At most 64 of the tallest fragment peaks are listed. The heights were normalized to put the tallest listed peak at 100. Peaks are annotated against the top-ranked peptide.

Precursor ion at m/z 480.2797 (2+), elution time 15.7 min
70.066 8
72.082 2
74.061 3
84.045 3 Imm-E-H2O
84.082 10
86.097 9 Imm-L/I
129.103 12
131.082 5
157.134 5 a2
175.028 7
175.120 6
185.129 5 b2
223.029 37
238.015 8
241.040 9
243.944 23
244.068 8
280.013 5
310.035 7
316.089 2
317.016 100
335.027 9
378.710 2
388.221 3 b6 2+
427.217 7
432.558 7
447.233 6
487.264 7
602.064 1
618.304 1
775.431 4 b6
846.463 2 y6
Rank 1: LAR[Label:13C(6)15N(4)]R[Label:13C(6)15N(4)]EER[Label:13C(6)15N(4)]
Probability correct: 0.45

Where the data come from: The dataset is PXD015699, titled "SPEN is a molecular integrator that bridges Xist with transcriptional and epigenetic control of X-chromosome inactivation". The material is from Mus musculus. Sample details: material: nuclear extract; extract: GFP-trap immunoprecipitate. Cleaved with trypsin. These are HCD spectra acquired on Q Exactive HF-X.